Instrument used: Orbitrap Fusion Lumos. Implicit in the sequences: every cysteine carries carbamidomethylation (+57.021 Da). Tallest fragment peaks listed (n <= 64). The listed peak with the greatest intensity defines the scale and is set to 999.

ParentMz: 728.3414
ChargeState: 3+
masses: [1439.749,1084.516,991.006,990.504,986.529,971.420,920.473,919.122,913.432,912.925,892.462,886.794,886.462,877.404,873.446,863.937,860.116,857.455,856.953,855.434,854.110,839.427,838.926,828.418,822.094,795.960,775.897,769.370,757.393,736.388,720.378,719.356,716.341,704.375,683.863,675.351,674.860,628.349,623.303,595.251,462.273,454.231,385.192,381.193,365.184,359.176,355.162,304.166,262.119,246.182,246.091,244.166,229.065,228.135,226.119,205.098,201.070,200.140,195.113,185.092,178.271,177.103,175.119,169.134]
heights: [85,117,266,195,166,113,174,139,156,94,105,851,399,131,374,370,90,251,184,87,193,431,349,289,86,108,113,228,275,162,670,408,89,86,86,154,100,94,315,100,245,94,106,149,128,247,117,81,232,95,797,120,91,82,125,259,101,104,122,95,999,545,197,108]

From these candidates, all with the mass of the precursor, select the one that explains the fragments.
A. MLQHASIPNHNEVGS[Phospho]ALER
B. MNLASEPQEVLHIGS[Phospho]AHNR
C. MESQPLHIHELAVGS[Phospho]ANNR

It's B: MNLASEPQEVLHIGS[Phospho]AHNR. Match counts for b and y ions: 3 for A, 8 for B and 1 for C.

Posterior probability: 99%
Labelled peaks:
246.091: b2
720.378: y13-H3PO4^2
873.446: y8-H3PO4
863.937: y16-H3PO4^2
623.303: y6-H3PO4
828.418: y15-H3PO4^2
359.176: b3
769.370: y13^2
175.119: y1
920.473: y17-H3PO4^2
986.529: y9-H3PO4
736.388: y7-H3PO4
913.432: y16^2 iso1
877.404: y15^2
1084.516: y9
355.162: internal EPQ
971.420: y8
454.231: internal PQEV
912.925: y16^2
229.065: b2-NH3
704.375: internal PQEVLH
1439.749: y13-H3PO4